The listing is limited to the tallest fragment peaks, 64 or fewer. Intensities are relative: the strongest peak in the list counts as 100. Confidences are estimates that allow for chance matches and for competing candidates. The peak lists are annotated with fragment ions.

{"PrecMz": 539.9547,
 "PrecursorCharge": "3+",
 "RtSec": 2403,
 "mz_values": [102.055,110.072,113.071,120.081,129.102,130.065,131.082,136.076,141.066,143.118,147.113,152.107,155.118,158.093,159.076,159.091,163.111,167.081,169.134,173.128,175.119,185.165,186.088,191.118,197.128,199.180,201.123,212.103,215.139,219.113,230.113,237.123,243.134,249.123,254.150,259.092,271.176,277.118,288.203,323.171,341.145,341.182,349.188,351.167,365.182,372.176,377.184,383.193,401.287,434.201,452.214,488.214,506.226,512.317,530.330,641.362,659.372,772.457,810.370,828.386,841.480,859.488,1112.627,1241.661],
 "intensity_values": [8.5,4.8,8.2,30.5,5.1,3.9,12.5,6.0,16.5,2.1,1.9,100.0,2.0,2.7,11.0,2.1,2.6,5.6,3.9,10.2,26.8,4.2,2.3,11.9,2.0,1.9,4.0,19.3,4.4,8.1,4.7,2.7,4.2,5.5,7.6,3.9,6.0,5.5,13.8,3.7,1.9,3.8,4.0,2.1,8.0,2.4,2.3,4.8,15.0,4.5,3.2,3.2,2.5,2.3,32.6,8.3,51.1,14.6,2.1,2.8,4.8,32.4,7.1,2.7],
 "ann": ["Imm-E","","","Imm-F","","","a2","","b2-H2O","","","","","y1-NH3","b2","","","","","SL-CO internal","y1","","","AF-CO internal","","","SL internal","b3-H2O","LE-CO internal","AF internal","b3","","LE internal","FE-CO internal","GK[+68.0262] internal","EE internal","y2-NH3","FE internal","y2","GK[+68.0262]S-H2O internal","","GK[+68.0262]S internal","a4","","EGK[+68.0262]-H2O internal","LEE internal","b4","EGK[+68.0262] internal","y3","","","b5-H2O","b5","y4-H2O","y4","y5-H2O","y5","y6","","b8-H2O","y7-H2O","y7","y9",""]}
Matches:
- GTAFEGK[+68.0262]SLEEIIR: 0.99
Modifications: crotonylation on K7
Monoisotopic mass: 1616.8410 Da
Mass error: +0.8 ppm
Matched intensity: 70%
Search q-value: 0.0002
From protein: Superoxide dismutase [Fe] (sodB, P0AGD5)
Taxon: Escherichia coli
Observed mass: 1616.842 Da
Residues the ladder does not order: G1-T2, G6-K7

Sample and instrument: Species of origin: Escherichia coli. Whole-cell protein digested with trypsin; crotonyl-lysine peptides enriched with anti-crotonyl resin; nanoLC on a 15 cm C18 column with a 40 min gradient; NSI Q Exactive Plus MS/MS. Recorded for this sample: material: whole-cell protein; genotype: wild type; extract: crotonyl-lysine peptide enrichment. Digested with trypsin. Fragmentation by HCD.